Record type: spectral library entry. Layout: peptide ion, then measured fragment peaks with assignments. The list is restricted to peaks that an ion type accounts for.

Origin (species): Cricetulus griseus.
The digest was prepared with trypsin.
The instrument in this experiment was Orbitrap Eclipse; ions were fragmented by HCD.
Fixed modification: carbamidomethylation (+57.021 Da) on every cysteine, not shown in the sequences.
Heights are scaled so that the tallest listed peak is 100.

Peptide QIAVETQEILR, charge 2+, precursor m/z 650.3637
158.090 8 y1-NH3
175.119 20 y1
214.154 57 a2
224.139 18 b2-H2O
242.150 23 b2
295.176 7 b3-H2O
296.161 12 b3-NH3
313.188 12 b3
530.331 7 y4
641.357 100 parent-H2O++
658.382 8 y5
759.437 37 y6
888.476 72 y7
987.540 40 y8
1058.580 94 y9
Estimated probability: 99%

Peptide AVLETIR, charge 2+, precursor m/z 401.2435
84.044 3 Imm-E-H2O
86.096 58 Imm-L/I
102.055 4 Imm-E
143.117 42 a2
158.092 4 y1-NH3
171.112 14 b2
175.118 100 y1
197.128 2 internal TI-H2O
215.140 4 internal TI
243.134 4 internal LE
288.202 3 y2
389.249 10 y3
500.280 2 y4-H2O
518.294 15 y4
631.376 41 y5
Estimated probability: 98%